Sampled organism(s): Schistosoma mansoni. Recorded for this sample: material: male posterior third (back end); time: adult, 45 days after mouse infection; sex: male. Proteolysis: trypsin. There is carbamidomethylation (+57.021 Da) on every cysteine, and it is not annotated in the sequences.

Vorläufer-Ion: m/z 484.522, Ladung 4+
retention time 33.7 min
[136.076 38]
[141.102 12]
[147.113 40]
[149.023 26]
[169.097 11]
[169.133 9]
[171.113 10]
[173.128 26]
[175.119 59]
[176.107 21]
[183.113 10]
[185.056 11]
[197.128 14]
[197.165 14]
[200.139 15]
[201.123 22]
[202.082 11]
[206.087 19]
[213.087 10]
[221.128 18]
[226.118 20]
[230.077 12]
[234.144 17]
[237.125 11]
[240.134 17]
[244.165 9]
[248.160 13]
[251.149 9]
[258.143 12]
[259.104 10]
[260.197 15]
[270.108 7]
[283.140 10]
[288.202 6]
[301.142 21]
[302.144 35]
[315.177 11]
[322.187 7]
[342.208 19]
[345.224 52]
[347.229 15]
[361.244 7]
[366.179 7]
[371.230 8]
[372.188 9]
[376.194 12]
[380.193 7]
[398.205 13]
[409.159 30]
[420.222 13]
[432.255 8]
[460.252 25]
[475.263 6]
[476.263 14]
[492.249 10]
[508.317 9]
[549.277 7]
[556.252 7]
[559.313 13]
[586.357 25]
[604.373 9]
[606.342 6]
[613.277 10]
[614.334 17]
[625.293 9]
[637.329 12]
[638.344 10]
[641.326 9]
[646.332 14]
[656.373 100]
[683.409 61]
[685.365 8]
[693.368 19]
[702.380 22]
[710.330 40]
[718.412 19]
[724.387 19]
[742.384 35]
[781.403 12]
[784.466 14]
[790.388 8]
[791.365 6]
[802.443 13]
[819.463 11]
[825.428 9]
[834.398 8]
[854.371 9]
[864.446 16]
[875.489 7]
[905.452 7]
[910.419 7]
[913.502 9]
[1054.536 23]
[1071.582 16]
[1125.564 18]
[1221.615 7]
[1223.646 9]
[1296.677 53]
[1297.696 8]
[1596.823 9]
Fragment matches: 175.119 = y1 +R, 345.224 = y3 +IG, 460.252 = y4 +D, 559.313 = y5 +V, 656.373 = y6 +P, 784.466 = y7 +K, 913.502 = y8 +E, 1071.582 = y10 +SA, 1296.677 = y12 +PQ, 1596.823 = y15 +DGK, 476.263 = b9++, 1054.536 = y10-NH3, 718.412 = b7-H2O, 270.108 = internal-PDG, 398.205 = internal-PDGK, 641.326 = internal-PQSAEK
Best match: KIPDGKPQSAEKPVDIGR
Reliability: firm, 99%
Molecular formula: C84H143N25O27; Calculated monoisotopic mass: 1934.0585 Da; Intensity explained: 26%; Backbone bonds with an ion: 11 of 17; From protein: Putative methionyl-tRNA synthetase (G4V705); Organism: Schistosoma mansoni; Measured neutral mass: 1934.059 Da; Stretches of unproven order: K1-P3, D4-K6, P7-Q8, I16-G17